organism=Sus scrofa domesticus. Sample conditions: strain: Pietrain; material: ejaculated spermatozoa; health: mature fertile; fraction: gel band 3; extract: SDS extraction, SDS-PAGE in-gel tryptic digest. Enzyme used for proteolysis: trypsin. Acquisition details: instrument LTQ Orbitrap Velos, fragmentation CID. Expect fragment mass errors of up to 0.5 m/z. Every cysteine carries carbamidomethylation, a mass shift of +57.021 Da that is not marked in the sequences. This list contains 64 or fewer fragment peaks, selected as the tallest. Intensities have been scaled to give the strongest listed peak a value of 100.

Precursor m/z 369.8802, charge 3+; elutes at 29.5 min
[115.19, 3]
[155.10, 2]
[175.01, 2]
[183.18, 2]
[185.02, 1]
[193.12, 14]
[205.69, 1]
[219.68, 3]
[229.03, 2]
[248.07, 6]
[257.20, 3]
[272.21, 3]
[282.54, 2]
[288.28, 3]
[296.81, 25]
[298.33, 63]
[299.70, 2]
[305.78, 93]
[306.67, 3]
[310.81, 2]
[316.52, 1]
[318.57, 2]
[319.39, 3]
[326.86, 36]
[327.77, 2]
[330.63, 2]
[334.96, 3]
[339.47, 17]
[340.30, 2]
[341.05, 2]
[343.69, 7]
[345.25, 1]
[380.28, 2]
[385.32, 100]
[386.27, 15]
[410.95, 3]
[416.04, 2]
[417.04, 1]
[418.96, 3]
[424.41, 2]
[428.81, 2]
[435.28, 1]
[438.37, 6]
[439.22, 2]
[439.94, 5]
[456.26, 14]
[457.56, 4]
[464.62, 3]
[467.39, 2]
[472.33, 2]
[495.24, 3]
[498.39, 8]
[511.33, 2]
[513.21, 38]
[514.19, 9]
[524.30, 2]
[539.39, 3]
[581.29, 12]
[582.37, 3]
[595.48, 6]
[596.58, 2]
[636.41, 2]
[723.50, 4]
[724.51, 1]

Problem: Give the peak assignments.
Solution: 193.12: y3(2+), 257.20: b5(2+), 272.21: b2, 288.28: y2, 296.81: b6-H2O(2+), 298.33: y5(2+), 305.78: b6(2+), 326.86: y6(2+), 385.32: y3, 386.27: y3+i, 410.95: b8(2+), 418.96: y8(2+), 456.26: b4, 495.24: b5-H2O, 498.39: y4, 513.21: b5, 514.19: b5+i, 595.48: y5, 596.58: y5+i, 723.50: b7, 724.51: b7+i

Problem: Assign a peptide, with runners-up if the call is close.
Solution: {"RDPSGPLPLR": 0.99}

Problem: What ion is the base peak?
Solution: m/z: 385.32 | Ion: y3 | Description: the last 3 residues (PLR), charge 1+

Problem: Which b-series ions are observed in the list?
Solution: b2, b4, b5, b6, b7 and b8.

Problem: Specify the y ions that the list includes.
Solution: y2, y3, y4, y5, y6 and y8.

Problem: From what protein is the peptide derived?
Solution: alpha-mannosidase (MAN2C1, A0A8D1EYP5), residues 1035 to 1044.